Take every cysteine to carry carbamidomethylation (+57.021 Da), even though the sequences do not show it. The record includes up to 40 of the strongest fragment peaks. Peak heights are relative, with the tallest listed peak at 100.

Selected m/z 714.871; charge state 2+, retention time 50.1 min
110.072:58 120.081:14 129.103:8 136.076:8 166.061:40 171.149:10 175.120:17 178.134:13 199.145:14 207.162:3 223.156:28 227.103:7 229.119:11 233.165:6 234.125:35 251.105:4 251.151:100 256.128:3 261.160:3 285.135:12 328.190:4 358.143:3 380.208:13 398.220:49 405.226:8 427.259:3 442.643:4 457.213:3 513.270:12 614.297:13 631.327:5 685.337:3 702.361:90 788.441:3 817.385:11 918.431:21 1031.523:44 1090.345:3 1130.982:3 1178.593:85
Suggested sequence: LHFLTDAPEMVR (very high)
Modifications: none; Elemental formula: C64H101N17O18S; Matched intensity: 77%; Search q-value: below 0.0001; Observed mass: 1427.727 Da; Residues whose order the peaks leave open: L1-H2, P8-E9, M10-V11
What each peak is: 110.072: immonium H, 120.081: immonium F, 175.120: y1, 223.156: a2, 227.103: internal-PE, 233.165: internal-FL-CO, 251.151: b2, 261.160: internal-FL, 285.135: internal-HF, 358.143: internal-PEM, 380.208: b3-H2O, 398.220: b3, 405.226: y3, 457.213: internal-PEMV, 614.297: y5-NH3, 631.327: y5, 685.337: y6-NH3, 702.361: y6, 817.385: y7, 918.431: y8, 1031.523: y9, 1178.593: y10

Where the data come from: Sample details: material: cell pellet. Digested with trypsin. The instrument in this experiment was Q Exactive.